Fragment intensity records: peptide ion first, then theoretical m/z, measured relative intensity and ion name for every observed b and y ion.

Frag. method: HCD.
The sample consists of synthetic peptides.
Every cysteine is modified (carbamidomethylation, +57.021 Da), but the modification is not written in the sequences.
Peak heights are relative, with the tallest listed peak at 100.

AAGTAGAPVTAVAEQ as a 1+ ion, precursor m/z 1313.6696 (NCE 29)
147.076	2	y1
200.103	2	b3
276.119	4	y2
301.151	4	b4
347.156	5	y3
372.188	4	b5
429.209	17	b6
446.225	8	y4
500.246	43	b7
517.262	5	y5
597.299	7	b8
618.309	12	y6
696.367	26	b9
797.415	21	b10
814.430	100	y8
868.452	27	b11
885.468	7	y9
942.489	7	y10
967.521	26	b12
1013.526	3	y11
1038.558	9	b13
1167.600	7	b14
1171.595	5	y13

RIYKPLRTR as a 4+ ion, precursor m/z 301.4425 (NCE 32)
175.119	23	y1
214.806	4	y5³⁺
216.638	1	y3²⁺
270.192	27	b2
273.180	14	y4²⁺
276.167	8	y2
321.706	100	y5²⁺
385.753	6	y6²⁺
386.247	2	b6²⁺
432.268	3	y3
433.256	9	b3
545.352	3	y4
561.351	3	b4
642.405	3	y5

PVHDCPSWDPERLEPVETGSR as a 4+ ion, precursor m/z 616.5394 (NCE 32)
175.119	14	y1
197.128	8	b2
262.151	2	y2
305.126	4	b5²⁺
319.172	9	y3
334.187	5	b3
353.652	4	b6²⁺
373.196	8	y7²⁺
397.169	7	b7²⁺
420.220	22	y4
449.214	9	b4
457.241	5	y12³⁺
490.208	2	b8²⁺
547.722	7	b9²⁺
549.263	29	y5
572.309	6	y10²⁺
573.591	3	b14³⁺
609.245	20	b5
636.831	2	y11²⁺
648.331	6	y6
685.357	100	y12²⁺
742.871	25	y13²⁺
745.384	12	y7
793.330	13	b7
795.362	3	b13²⁺
835.910	20	y14²⁺
859.883	16	b14²⁺
879.426	6	y15²⁺
1094.436	4	b9